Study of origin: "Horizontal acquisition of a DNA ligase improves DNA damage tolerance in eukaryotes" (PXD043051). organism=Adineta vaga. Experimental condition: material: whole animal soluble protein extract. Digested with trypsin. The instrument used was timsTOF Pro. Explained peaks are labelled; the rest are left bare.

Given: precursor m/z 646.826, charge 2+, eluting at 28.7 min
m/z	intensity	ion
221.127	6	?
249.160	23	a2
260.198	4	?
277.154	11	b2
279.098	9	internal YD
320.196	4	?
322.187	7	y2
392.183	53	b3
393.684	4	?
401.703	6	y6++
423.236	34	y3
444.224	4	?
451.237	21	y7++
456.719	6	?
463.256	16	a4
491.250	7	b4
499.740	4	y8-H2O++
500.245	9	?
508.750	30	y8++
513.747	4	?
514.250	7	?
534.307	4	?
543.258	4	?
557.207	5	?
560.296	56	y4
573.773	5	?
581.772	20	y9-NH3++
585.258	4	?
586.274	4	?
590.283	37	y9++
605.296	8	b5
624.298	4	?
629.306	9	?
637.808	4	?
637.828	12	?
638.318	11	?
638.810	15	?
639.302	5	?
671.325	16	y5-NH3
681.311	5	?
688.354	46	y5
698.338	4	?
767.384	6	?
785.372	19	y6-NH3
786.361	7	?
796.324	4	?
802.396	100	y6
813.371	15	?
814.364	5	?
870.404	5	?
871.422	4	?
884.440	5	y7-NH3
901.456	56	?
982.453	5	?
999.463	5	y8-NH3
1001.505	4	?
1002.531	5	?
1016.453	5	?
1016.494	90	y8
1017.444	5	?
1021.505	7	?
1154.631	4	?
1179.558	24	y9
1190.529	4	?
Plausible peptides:
1. LYDVNQHTFR (0.99)
Mods: none | Explained intensity: 69% | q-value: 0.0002 | Neutral mass: 1291.637 Da | Residues the ladder does not order: F9-R10